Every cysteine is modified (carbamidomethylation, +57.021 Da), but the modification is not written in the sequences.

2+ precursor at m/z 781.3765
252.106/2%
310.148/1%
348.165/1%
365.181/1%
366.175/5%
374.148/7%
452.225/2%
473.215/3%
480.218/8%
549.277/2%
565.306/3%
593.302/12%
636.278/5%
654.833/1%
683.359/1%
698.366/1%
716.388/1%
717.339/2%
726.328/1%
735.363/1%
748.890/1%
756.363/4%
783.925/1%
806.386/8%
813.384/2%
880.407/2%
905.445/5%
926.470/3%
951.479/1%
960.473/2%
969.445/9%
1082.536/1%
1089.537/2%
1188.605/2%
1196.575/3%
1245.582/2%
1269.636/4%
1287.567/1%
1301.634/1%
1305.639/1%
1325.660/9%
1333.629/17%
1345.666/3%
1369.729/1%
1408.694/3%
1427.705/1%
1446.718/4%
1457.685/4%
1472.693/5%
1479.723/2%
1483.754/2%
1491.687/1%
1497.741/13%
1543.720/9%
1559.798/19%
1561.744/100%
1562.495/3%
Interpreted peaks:
374.148,y3
473.215,y4
636.278,y5
806.386,y7
969.445,y8
1082.536,y9
1196.575,y10
1333.629,y11
1446.718,y12
366.175,b3
480.218,b4
593.302,b5
756.363,b6
813.384,b7
926.470,b8
1089.537,b9
1188.605,b10
1325.660,b11
1472.693,b12
310.148,y3-CH4SO
905.445,y8-CH4SO
1269.636,y11-CH4SO
348.165,b3-H2O
1408.694,b12-CH4SO
452.225,a4
565.306,a5
1561.744,precursor
Candidates:
- DIHNIYGLYVHM[Oxidation]A (99%)
Formula: C71H104N18O20S
Protein's organism: Mus musculus
Peptide ends: one end was not made by the enzyme
Residues the ladder does not order: none

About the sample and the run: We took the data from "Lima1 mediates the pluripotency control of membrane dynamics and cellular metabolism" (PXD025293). Sample origin: Mus musculus. Conditions of this sample: treatment: proximity-dependent biotinylation of Lima1 interactors; extract: anti-biotin antibody enrichment of biotinylated peptides. Enzyme: trypsin. Acquisition instrument: timsTOF Pro. Fragments with a clear isotope pattern were recalculated as singly charged ions.